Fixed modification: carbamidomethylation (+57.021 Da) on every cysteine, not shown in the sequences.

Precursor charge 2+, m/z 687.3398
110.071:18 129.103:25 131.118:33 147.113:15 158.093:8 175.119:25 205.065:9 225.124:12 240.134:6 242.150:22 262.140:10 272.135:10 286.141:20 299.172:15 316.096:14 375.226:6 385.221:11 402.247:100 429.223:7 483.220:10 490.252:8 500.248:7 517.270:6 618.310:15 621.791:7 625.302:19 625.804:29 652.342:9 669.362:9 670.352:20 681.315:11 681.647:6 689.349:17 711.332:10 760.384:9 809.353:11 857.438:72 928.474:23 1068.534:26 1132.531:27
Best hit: LQGM(ox)APAAGADLDK
Confidence in the match: very strong
Next best: none in contention
Elemental formula: C57H96N16O21S
Monoisotopic mass: 1372.6657 Da
Mass error: -0.4 ppm
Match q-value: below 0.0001
From protein: Collagen alpha-1(XVII) chain (COL17A1, Q9UMD9)
Protein positions: 524-537
Protein's organism: Homo sapiens
Observed mass: 1372.665 Da
Order not shown by the fragments: L1-Q2, G9-A10
Annotated peaks:
* 147.113 = y1
* 262.140 = y2
* 375.226 = y3
* 490.252 = y4
* 618.310 = y6
* 689.349 = y7
* 760.384 = y8
* 857.438 = y9
* 429.223 = y9++
* 928.474 = y10
* 1132.531 = y12
* 242.150 = b2
* 299.172 = b3
* 129.103 = y1-H2O
* 1068.534 = y12-CH4SO
* 621.791 = y13-H2O++
* 225.124 = b2-NH3
* 240.134 = int APA
* 483.220 = int PAAGAD

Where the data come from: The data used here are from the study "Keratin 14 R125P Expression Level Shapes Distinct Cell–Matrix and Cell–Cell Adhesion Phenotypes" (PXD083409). Source organism: Homo sapiens. The sample: material: integrin adhesion complexes from keratinocytes; time: 72 h culture; extract: DTBP-crosslinked integrin adhesion complex isolation, in-gel trypsin digestion. Proteins were proteolysed with trypsin. Mass spectrometer: Q Exactive HF.